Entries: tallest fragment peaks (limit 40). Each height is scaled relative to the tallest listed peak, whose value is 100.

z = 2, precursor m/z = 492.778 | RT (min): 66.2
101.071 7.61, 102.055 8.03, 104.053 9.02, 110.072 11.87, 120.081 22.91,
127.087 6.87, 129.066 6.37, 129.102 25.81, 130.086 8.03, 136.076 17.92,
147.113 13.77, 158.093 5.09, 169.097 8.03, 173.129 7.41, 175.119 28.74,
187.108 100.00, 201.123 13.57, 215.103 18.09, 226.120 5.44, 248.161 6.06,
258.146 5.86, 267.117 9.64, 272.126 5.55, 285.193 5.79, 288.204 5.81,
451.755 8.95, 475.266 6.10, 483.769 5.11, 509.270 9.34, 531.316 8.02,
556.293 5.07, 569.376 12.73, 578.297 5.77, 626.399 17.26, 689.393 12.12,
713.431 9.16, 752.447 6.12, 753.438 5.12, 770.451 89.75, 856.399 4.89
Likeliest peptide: DVGSGPAIIR, probability 99%
Chemical formula: C42H73N13O14
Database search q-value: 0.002
Precursor neutral mass: 983.541 Da
Assignments: 175.119 y1+, 288.204 y2+, 569.376 y5+, 285.193 y5++, 626.399 y6+, 713.431 y7+, 770.451 y8+, 215.103 b2+, 272.126 b3+, 158.093 y1-NH3+, 752.447 y8-H2O+, 187.108 a2+, 483.769 parent-H2O++, 169.097 internal-PA, 226.120 internal-GPA

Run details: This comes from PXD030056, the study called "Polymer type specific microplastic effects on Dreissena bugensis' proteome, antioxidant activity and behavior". organism=Dreissena rostriformis bugensis. Recorded for this sample: material: digestive gland. Proteolytic enzyme: trypsin. The instrument used was Q Exactive HF-X.